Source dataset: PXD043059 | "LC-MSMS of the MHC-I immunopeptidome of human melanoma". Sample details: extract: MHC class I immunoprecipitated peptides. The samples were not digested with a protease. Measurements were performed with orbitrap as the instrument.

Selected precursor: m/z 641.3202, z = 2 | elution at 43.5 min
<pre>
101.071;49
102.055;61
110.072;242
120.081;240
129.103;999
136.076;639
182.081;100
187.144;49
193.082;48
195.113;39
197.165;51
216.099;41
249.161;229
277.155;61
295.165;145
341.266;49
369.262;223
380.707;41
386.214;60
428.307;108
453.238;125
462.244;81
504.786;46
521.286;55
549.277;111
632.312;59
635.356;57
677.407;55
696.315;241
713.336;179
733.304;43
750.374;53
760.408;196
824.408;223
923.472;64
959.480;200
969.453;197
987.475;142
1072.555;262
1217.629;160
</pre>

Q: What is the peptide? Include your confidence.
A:
#1 RTQYM(ox)KYLY (confident)

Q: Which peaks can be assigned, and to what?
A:
182.08  y1
295.17  y2
386.21  b3
549.28  b4
696.32  b5
824.41  b6
987.48  b7
277.16  y2-H2O
760.41  b6-CH4SO
923.47  b7-CH4SO
969.45  b7-H2O
521.29  a4
959.48  a7
632.31  parent-H2O(2+)
101.07  Q immonium
136.08  Y immonium

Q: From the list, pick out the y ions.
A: y1 and y2.

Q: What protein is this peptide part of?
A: AT-rich interactive domain-containing protein 3A (ARID3A, Q99856), residues 315 to 323; it is shared, with other genes numbering 2.